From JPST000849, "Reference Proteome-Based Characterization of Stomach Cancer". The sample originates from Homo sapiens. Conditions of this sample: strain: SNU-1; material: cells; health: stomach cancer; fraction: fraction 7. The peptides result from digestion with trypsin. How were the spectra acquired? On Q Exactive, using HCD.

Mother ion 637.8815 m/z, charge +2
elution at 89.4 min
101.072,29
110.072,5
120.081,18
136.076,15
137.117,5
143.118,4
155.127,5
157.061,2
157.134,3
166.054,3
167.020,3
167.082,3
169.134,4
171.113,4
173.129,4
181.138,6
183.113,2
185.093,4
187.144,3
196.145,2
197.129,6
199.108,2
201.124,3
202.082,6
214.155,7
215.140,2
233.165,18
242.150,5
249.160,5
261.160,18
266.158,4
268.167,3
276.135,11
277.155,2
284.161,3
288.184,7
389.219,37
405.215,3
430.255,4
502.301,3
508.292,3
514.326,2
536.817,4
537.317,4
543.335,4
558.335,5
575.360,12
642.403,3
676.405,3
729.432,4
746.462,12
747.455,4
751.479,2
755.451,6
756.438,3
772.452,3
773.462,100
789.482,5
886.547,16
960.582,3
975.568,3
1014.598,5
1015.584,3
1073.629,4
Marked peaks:
  181.138 y1
  268.167 y2
  575.360 y5
  288.184 y5(2+)
  676.405 y6
  773.462 y7
  886.547 y8
  1014.598 y9
  261.160 b2
  389.219 b3
  502.301 b4
  558.335 y5-NH3
  755.451 y7-H2O
  756.438 y7-NH3
  233.165 a2
  171.113 int PT-CO
  173.129 int LS-CO
  183.113 int LS-H2O
  199.108 int PT
  201.124 int LS
  214.155 int QL-CO
  242.150 int QL
  276.135 int FQ
  101.072 imm. Q
  120.081 imm. F
Putative peptide: LFQLPTPPLSR[Label:13C(6)] (confident)
Mods: a heavy SILAC label on R11 | Chemical formula: C54[13C]6H97N15O15 | Calculated monoisotopic mass: 1273.7490 Da | Mass error: -0.4 ppm | Cleavages seen: 7 of 10 | Protein: Choline/ethanolaminephosphotransferase 1 (CEPT1, Q9Y6K0) | Residues: 35-45 | Protein's organism: Homo sapiens | Order not shown by the fragments: L1-F2, P7-L9